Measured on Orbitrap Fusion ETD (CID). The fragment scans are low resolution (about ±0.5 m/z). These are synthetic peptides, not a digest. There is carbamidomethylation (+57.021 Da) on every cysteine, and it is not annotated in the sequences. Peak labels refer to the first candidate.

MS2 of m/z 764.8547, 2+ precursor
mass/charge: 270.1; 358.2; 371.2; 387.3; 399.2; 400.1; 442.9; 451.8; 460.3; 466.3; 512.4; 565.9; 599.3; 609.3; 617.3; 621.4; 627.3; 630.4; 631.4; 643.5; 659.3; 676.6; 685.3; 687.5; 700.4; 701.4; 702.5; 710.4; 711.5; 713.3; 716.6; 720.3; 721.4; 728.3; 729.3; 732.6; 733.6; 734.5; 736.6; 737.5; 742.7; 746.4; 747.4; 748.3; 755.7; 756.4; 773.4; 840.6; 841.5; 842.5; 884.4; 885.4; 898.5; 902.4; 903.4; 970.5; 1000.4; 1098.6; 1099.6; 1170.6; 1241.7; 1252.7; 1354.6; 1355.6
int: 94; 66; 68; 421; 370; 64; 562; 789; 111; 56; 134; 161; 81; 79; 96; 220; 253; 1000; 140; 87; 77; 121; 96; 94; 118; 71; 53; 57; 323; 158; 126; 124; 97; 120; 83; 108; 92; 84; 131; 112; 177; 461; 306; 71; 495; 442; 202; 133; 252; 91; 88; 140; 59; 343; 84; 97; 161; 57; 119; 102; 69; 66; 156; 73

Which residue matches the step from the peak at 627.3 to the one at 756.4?
Difference 129.1, in line with glutamate (E) (residue mass 129.0).

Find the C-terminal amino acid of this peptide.
Residue: arginine (R).

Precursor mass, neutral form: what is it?
Taking the proton mass 1.00728 off the m/z and then multiplying by 2 gives 1527.695 Da.

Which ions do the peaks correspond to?
627.3 y4, 756.4 y5, 512.4 b4, 659.3 b5, 773.4 b6, 902.4 b7, 451.8 b7^2+, 1354.6 b10, 609.3 y4-H2O, 1000.4 y7-NH3, 884.4 b7-H2O, 885.4 b7-NH3, 387.3 a3, 755.7 parent-H2O^2+, 903.4 b7 isotope

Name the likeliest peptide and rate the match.
1. REEPFNEHWER	90%

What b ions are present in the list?
b4, b5, b6, b7 and b10.

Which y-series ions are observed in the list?
y4 and y5.